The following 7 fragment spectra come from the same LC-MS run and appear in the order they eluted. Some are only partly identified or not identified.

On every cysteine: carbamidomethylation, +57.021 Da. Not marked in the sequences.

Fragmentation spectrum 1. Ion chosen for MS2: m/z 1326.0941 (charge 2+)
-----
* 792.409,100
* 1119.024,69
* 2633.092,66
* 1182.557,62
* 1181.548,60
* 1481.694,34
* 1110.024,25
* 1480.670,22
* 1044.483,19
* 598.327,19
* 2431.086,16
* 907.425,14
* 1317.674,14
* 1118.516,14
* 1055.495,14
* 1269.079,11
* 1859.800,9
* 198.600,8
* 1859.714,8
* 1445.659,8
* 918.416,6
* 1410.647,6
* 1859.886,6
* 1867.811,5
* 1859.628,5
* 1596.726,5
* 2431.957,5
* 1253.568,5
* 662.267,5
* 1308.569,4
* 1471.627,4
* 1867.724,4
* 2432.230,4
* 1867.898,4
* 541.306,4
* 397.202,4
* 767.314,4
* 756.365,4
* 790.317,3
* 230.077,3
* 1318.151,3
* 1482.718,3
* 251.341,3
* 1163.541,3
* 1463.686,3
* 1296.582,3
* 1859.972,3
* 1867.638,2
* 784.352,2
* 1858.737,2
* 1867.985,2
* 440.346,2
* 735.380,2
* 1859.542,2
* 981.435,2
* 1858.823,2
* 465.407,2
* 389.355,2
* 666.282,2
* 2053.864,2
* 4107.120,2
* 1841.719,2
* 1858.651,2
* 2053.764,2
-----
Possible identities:
1) DNAN(deam)GPLTGNTDALDHHDGHGHKEK: 90%
Calculated monoisotopic mass: 2650.1756 Da
From protein: Uncharacterized protein (SMACR_05340, A0A8S8ZSR6)
Labelled peaks: 792.41 is y7; 1182.56 is y10 iso1; 1181.55 is y10; 1110.02 is y21-NH3(2+); 1480.67 is y13; 1044.48 is y9; 598.33 is y5; 907.43 is y8; 1118.52 is y21(2+); 1859.80 is b18; 1867.81 is y17; 541.31 is y4; 767.31 is b8-NH3; 230.08 is b2; 1163.54 is y10-H2O; 1463.69 is y13-NH3; 1296.58 is y11; 784.35 is b8; 735.38 is y6; 666.28 is b7-NH3; 2053.86 is b20

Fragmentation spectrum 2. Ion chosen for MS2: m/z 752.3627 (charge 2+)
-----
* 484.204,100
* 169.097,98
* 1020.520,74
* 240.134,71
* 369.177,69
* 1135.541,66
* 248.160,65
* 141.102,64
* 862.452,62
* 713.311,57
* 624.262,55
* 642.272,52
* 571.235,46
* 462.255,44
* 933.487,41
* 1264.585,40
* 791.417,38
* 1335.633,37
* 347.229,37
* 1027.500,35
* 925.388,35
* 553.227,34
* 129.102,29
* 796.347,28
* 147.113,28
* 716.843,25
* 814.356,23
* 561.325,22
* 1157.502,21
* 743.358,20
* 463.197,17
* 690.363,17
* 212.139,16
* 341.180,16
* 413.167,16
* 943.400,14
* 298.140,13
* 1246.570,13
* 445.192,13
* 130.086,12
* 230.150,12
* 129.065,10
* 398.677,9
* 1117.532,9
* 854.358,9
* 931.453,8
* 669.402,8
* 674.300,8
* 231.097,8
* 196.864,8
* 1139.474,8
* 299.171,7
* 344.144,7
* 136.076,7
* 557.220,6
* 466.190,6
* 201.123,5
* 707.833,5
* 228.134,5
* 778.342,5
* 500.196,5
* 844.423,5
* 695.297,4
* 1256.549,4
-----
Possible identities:
1) QEPESPKTTEETK: 70%
Labelled peaks: 484.20 is b4; 1020.52 is y9; 248.16 is y2; 571.24 is b5; 933.49 is y8; 553.23 is b5-H2O; 129.10 is y1-H2O; 147.11 is y1; 743.36 is p-H2O(2+); 130.09 is y1-NH3; 230.15 is y2-H2O; 466.19 is b4-H2O

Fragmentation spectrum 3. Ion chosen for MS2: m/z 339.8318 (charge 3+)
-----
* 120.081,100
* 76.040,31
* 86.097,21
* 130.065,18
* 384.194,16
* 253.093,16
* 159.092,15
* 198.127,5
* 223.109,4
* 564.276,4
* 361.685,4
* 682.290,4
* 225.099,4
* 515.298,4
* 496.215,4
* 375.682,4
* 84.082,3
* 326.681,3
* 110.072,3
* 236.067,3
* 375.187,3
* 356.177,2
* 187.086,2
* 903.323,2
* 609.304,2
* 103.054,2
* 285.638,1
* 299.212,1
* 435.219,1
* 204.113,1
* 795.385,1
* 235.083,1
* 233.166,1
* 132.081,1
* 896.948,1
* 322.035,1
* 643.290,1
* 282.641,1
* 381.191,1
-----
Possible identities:
1) DHKDWLFG: 99%
Calculated monoisotopic mass: 1016.4716 Da
From protein: Lccl domain-containing protein (SMACR_05177, A0A8S8ZSJ7)
Cleavage: one end was not made by the enzyme
Labelled peaks: 120.08 is imm(F); 76.04 is y1; 86.10 is imm(L/I); 253.09 is b2; 159.09 is imm(W); 223.11 is y2; 682.29 is b5; 225.10 is a2; 496.22 is b4; 84.08 is imm(K-NH3); 110.07 is imm(H); 795.39 is b6; 235.08 is b2-H2O; 381.19 is b3

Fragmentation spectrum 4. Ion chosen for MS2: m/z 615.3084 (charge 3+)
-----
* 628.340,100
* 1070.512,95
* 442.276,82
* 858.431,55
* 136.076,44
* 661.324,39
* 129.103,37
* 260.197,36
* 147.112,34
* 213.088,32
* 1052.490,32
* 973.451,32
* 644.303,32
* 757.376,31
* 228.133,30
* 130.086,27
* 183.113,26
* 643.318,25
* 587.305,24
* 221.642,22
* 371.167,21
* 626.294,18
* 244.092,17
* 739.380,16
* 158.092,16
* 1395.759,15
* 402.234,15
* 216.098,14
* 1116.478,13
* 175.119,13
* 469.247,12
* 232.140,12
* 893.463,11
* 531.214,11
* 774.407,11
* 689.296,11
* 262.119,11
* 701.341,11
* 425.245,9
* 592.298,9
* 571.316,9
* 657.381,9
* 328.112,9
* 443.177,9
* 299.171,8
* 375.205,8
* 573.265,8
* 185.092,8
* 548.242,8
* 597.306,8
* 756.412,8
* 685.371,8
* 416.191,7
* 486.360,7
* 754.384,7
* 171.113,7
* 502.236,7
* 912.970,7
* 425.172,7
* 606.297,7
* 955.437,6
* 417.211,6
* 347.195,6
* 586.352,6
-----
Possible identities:
1) AGGTFNIIPDTEGEPLGR: 99%
Calculated monoisotopic mass: 1842.9112 Da
From protein: Histidine kinase/HSP90-like ATPase domain-containing protein (SMACR_04445, A0A8S8ZWW4)
Cleavage: one end was not made by the enzyme
Labelled peaks: 628.34 is y6; 1070.51 is y10; 442.28 is y4; 858.43 is y8; 661.32 is b7; 213.09 is internal-PD; 1052.49 is y10-H2O; 973.45 is y9; 644.30 is b7-NH3; 757.38 is y7; 228.13 is internal-NI; 643.32 is b7-H2O; 221.64 is y4(2+); 739.38 is y7-H2O; 158.09 is a3; 216.10 is internal-GGT; 175.12 is y1; 232.14 is y2; 531.21 is b6-NH3; 774.41 is b8; 262.12 is internal-FN; 425.25 is y4-NH3; 592.30 is y11(2+); 571.32 is y5; 443.18 is internal-PDTE; 185.09 is internal-PD-CO; 548.24 is b6; 756.41 is b8-H2O; 416.19 is b5-H2O; 171.11 is internal-LG; 955.44 is y9-H2O

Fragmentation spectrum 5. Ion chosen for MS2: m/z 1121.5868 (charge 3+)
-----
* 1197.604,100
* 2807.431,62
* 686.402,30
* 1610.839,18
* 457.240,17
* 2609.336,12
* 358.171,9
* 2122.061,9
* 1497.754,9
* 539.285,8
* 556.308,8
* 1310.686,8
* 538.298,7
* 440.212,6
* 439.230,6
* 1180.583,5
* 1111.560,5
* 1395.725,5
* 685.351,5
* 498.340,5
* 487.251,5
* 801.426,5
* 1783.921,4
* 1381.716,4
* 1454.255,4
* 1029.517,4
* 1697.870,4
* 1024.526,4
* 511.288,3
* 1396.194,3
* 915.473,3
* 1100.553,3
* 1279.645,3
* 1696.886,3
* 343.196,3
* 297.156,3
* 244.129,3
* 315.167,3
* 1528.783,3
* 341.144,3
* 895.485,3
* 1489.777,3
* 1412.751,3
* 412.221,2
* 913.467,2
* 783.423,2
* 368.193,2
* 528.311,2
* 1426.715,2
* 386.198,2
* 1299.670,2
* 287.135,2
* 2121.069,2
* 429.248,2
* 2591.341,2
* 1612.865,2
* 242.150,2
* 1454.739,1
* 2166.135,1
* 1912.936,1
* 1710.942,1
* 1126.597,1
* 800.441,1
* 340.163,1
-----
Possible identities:
1) VNTAAVPTPSSSKPIESPAFAIPANNN(deam)GMPLIR: 90%
2) VNTAAVPTPSSSKPIESPAFAIPANN(deam)NGMPLIR: 10%
Calculated monoisotopic mass: 3361.7340 Da
From protein: Uncharacterized protein (SMACR_08133, A0A8S8ZDZ7)
Labelled peaks under the best match: 1197.60 is y11; 2807.43 is y27; 686.40 is y6; 457.24 is b5; 2609.34 is y25; 358.17 is internal-NTAA; 539.29 is b6-NH3; 556.31 is b6; 1310.69 is y12; 538.30 is b6-H2O; 440.21 is b5-NH3; 439.23 is b5-H2O; 1180.58 is y11-NH3; 1395.73 is y27-NH3(2+); 498.34 is y4; 487.25 is internal-PSSSK; 801.43 is y7; 1783.92 is y17; 1381.72 is y13; 1029.52 is y9; 915.47 is y8; 1100.55 is y10; 1696.89 is y16; 343.20 is internal-TAAV; 297.16 is b3-H2O; 244.13 is internal-TAA; 315.17 is b3; 1528.78 is y14; 368.19 is b4-H2O; 528.31 is a6; 386.20 is b4; 287.14 is internal-NTA; 429.25 is a5; 2591.34 is y25-H2O; 242.15 is internal-AAV; 2166.14 is b22; 1912.94 is y18

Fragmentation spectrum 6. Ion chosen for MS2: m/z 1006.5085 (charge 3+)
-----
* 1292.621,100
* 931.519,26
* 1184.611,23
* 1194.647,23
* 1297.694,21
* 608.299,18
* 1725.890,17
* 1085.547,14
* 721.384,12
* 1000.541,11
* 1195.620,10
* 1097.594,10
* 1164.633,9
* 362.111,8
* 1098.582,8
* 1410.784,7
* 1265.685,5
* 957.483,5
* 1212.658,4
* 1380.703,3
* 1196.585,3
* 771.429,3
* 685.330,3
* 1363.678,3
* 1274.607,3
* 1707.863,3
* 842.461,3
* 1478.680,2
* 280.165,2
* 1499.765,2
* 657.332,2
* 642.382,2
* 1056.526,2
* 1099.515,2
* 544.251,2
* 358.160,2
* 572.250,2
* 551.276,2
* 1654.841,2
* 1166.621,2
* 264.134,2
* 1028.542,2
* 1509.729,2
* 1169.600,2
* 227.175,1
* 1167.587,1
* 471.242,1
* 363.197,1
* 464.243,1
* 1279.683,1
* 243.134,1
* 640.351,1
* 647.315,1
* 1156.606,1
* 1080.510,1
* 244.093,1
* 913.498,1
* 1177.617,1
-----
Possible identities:
1) KLETGLEADQVLIEDAPPS(ph)PIIGSTTSR: 99%
Calculated monoisotopic mass: 3016.5006 Da
From protein: AMP-activated protein kinase glycogen-binding domain-containing protein (SMACR_07073, A0A8S8ZLW7)
Labelled peaks: 1292.62 is y12; 931.52 is y9; 1184.61 is b11; 1194.65 is y12-H3PO4; 1297.69 is b12; 608.30 is y6; 1725.89 is b16; 1085.55 is b10; 721.38 is y7; 1000.54 is y10-H3PO4; 1097.59 is y11-H3PO4; 362.11 is internal-PPS(ph); 1410.78 is b13; 1265.69 is y13-H3PO4; 957.48 is b9; 1380.70 is y14-H3PO4; 1196.59 is b22-H2O(2+); 771.43 is b7; 685.33 is internal-PPS(ph)PII; 1363.68 is y13; 1274.61 is y12-H2O; 1707.86 is b16-H2O; 842.46 is b8; 1478.68 is y14; 642.38 is b6; 358.16 is internal-IED; 572.25 is internal-PPS(ph)PI; 551.28 is y5; 1654.84 is b15; 1509.73 is y15-H3PO4; 227.18 is internal-LI; 1167.59 is b11-NH3; 471.24 is internal-LIED; 363.20 is y3; 464.24 is y4; 1279.68 is b12-H2O; 243.13 is internal-LE; 640.35 is b12-H2O(2+); 1156.61 is b22-H3PO4(2+); 1080.51 is y10-H2O; 244.09 is internal-DQ; 913.50 is y9-H2O

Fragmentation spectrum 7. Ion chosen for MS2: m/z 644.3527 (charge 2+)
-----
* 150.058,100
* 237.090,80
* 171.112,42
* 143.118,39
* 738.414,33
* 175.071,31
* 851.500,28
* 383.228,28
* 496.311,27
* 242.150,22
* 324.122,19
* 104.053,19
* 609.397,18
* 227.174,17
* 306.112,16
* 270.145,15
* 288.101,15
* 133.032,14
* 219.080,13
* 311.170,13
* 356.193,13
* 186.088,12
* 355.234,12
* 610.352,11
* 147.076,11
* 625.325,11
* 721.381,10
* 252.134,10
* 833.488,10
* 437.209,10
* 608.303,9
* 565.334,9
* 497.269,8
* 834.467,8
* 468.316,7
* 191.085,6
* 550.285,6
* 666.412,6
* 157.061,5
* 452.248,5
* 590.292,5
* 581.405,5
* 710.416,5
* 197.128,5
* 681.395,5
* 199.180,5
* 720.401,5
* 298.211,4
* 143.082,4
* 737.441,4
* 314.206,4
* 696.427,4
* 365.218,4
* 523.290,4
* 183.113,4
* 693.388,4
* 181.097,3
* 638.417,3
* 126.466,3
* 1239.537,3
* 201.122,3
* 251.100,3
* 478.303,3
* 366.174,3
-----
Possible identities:
1) GLANPTALLLSSM: 99%
Calculated monoisotopic mass: 1286.6904 Da
From protein: Isocitrate dehydrogenase [NAD] subunit 2, mitochondrial (SMACR_00855, A0A8S9A8N9)
Cleavage: one end was not made by the enzyme
Labelled peaks: 150.06 is y1; 237.09 is y2; 171.11 is b2; 143.12 is a2; 738.41 is b8; 175.07 is internal-SS; 851.50 is b9; 383.23 is internal-PTAL; 496.31 is internal-PTALL; 242.15 is b3; 324.12 is y3; 104.05 is imm(M); 609.40 is internal-PTALLL; 227.17 is internal-LL; 306.11 is y3-H2O; 270.15 is internal-PTA; 219.08 is y2-H2O; 356.19 is b4; 186.09 is internal-AN; 147.08 is internal-SS-CO; 625.33 is b7; 721.38 is b8-NH3; 252.13 is internal-PTA-H2O; 833.49 is b9-H2O; 437.21 is y4; 608.30 is b7-NH3; 834.47 is b9-NH3; 550.29 is y5; 157.06 is internal-SS-H2O; 710.42 is a8; 199.18 is internal-LL-CO; 720.40 is b8-H2O; 298.21 is internal-ALL; 314.21 is internal-LLS; 183.11 is internal-LS-H2O; 201.12 is internal-LS

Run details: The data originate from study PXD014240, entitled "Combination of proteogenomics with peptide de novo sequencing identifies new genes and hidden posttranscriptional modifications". Sample species: Sordaria macrospora. Recorded for this sample: strain: R19027 (wild type); genotype: wild type; genome: PRJNA391581; material: mycelium; time: 7 days; medium: BMM liquid medium; method: trypsin digestion, pH 8. Digestion: trypsin.